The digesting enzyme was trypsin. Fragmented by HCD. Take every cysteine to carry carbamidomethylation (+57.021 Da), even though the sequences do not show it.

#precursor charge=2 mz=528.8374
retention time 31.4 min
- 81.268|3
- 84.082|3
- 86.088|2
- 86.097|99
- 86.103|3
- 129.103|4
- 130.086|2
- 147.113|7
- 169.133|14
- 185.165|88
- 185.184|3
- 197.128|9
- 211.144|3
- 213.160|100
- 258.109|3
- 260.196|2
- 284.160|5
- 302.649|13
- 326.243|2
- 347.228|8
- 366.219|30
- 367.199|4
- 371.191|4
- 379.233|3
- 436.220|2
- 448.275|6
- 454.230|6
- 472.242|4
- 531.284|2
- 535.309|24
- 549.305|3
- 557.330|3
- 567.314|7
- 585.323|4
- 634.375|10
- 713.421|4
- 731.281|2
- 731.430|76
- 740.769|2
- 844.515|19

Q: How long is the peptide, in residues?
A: Residues: 10.

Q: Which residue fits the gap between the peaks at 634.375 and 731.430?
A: The observed gap, 97.055, agrees with the residue mass of proline (P), 97.053.

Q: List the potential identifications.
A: IVIPVSTSLK (secure)

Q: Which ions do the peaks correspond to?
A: [(213.160, "b2"), (86.097, "imm L/I"), (185.165, "a2"), (731.430, "y7"), (366.219, "y7++"), (535.309, "y5"), (844.515, "y8"), (169.133, "int. PV-CO"), (634.375, "y6"), (197.128, "int. PV"), (347.228, "y3"), (147.113, "y1"), (448.275, "y4"), (284.160, "int. PVS"), (585.323, "int. PVSTSL"), (713.421, "y7-H2O"), (129.103, "y1-H2O"), (472.242, "int. PVSTS"), (211.144, "int. IP"), (84.082, "imm K-NH3"), (260.196, "y2"), (130.086, "y1-NH3"), (326.243, "b3")]

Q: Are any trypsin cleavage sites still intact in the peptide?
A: Missed cleavages: none.

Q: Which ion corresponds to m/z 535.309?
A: Ion: y5. m/z: 535.309. Corresponds to the last 5 residues (STSLK), charge 1+.

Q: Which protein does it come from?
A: L-lactate dehydrogenase (U6HPC6), residues 266 to 275 (shared; other genes: 1).

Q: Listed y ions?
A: y1, y2, y3, y4, y5, y6, y7 and y8.